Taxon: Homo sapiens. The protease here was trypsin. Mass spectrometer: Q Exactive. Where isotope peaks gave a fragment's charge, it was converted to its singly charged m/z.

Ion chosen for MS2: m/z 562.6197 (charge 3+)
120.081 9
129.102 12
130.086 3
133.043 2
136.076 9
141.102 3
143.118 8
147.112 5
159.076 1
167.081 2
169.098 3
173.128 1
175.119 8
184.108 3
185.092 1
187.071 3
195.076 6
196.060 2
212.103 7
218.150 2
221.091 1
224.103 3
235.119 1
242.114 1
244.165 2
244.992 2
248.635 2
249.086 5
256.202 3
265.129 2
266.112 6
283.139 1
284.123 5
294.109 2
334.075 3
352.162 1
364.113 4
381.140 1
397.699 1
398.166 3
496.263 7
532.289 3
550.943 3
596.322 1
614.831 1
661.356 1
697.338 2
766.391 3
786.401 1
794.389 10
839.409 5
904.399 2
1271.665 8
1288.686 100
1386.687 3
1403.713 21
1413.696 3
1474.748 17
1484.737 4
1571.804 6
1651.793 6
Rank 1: NPADPQRIPSNPSHR
Confidence in the match: 0.99
Modified residues: none
Calculated mass: 1684.8394 Da
Mass error: -1.2 ppm
Share of listed intensity explained: 68%
Backbone bonds with an ion: 10 of 14
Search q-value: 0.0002
Stretches of unproven order: R7-I8, S10-N11, P12-H14
Identified fragments: 141.102 = PA-CO internal; 159.076 = AD-CO internal; 167.081 = PS-H2O internal; 169.098 = PA internal; 175.119 = y1; 184.108 = a2; 185.092 = PS internal; 187.071 = AD internal; 195.076 = b2-NH3; 212.103 = b2; 248.635 = y4²⁺; 265.129 = b3-H2O; 266.112 = b3-NH3; 283.139 = b3; 284.123 = PAD internal; 381.140 = b4-NH3; 397.699 = y7²⁺; 398.166 = b4; 496.263 = y4; 532.289 = y9²⁺; 596.322 = y10²⁺; 697.338 = y6; 786.401 = y14²⁺; 794.389 = y7; 1271.665 = y11-NH3; 1288.686 = y11; 1386.687 = y12-NH3; 1403.713 = y12; 1474.748 = y13; 1571.804 = y14